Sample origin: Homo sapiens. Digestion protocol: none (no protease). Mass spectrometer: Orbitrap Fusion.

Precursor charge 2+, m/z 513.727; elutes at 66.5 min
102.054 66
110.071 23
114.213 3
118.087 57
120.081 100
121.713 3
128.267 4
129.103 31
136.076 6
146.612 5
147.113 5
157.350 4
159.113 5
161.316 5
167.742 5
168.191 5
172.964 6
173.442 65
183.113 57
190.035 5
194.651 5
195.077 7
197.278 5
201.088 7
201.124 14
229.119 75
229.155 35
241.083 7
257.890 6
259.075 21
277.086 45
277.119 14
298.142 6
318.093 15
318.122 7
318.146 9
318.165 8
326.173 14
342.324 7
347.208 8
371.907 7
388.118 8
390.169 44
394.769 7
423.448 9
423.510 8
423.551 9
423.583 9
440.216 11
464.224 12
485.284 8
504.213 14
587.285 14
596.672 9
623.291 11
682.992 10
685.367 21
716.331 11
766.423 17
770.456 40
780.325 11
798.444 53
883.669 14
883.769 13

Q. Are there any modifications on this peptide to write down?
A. Modified: yes (oxidation on M1).

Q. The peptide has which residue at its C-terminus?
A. It is valine (V).

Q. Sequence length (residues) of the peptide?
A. The peptide is 9 residues long.

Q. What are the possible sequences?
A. M[Oxidation]EIGGFEEV - secure

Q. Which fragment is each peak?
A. {"102.054": "immonium E", "118.087": "y1", "120.081": "immonium F", "229.119": "y2-H2O", "259.075": "b2-H2O", "277.086": "b2", "326.173": "b3-CH4SO", "390.169": "b3", "440.216": "b5-CH4SO", "504.213": "b5", "587.285": "b6-CH4SO", "716.331": "b7-CH4SO", "780.325": "b7"}